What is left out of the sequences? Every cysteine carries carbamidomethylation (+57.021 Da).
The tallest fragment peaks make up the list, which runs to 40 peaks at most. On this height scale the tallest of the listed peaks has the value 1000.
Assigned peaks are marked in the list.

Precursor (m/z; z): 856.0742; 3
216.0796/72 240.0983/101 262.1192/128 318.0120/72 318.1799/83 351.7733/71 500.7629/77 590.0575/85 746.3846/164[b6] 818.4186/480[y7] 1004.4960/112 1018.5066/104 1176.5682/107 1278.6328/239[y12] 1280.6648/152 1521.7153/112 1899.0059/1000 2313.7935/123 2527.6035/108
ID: [Gln->pyro-Glu]-QLLFNFPADQMTSSGQPFWSGPK
P(correct): 60%
Alternatives: anything else (prob. 40%)
Observed mass: 2565.201 Da

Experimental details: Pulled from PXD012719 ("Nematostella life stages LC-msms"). Source species: Nematostella vectensis. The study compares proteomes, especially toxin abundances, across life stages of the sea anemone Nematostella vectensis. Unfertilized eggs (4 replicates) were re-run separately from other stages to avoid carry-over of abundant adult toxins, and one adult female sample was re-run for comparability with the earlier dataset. Proteins were subjected to digestion with trypsin. The instrument was Q Exactive. Where isotope peaks gave a fragment's charge, it was converted to its singly charged m/z.